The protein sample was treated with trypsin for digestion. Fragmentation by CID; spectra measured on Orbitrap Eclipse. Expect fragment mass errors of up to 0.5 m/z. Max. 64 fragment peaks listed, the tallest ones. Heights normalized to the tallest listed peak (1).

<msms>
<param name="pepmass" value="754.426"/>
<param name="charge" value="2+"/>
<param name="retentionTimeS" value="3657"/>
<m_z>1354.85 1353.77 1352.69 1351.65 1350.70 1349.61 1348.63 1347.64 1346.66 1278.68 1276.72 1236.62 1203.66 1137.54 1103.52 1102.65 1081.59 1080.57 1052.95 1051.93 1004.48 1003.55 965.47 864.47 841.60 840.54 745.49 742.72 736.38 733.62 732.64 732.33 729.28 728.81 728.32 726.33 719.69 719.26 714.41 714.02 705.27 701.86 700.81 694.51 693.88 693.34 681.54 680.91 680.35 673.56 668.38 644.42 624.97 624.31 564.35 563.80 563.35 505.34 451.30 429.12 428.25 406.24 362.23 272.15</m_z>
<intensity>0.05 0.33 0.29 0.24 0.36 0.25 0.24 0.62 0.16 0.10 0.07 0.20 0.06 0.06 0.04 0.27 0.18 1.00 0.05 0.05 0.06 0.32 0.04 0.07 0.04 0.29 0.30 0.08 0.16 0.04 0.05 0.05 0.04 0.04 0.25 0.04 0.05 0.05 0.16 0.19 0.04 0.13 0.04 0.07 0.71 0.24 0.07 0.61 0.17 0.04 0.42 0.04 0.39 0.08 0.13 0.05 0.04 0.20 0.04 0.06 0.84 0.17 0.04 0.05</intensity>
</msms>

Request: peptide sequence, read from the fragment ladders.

Precursor record: m/z 754.426 | charge 2+ | neutral mass 1506.837 Da.

y series | from C-terminus | start H2O + H+ (19.018):
y2 272.15: +253.13 = possibly P + R
y ion 428.25: +156.10 = possibly R, or G + V
y ion 644.42: +216.17 = possibly D + T, or E + S
y ion 840.54: +196.12 = possibly P + V
y ion 1003.55: +163.01 = Y
y ion 1102.65: +99.10 = V
Step from the final y ion to the whole peptide (MH+): 405.19 = T with the terminal +304.21

b-ion series, N-terminus onward, starting at 1.007 (a proton):
b1 406.24: +405.23 = T with the terminal +304.21
b2 505.34: +99.10 = V
b3 668.38: +163.04 = Y
b5 864.47: +196.09 = possibly P + V
b6 965.47: +101.00 = T
b7 1080.57: +115.10 = D
b8 1137.54: +56.97 = G
b9 1236.62: +99.08 = V
Remaining mass between the last b ion and MH+ - H2O: 253.21 = possibly P + R

The steps fix (tmtpro)-TVY[196.09 Da]TDGV[253.13 Da], where a mass stands for residues that they leave open.

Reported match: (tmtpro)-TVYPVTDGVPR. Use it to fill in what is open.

Gap 196.09 -> PV (196.121)
Gap 253.13 -> PR (253.154)
Its calculated mass is 1506.837 Da, and the precursor gives 1506.837.

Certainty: firm
Annotation: 272.15 [y2] | 428.25 [y4] | 644.42 [y6] | 840.54 [y8] | 1003.55 [y9] | 1102.65 [y10] | 406.24 [b1] | 505.34 [b2] | 668.38 [b3] | 864.47 [b5] | 965.47 [b6] | 1080.57 [b7] | 1137.54 [b8] | 1236.62 [b9] | 726.33 [y7-NH3] | 745.49 [prec-H2O++] | 429.12 [y4 isotope] | 841.60 [y8 isotope] | 1004.48 [y9 isotope] | 1081.59 [b7 isotope] | 1103.52 [y10 isotope]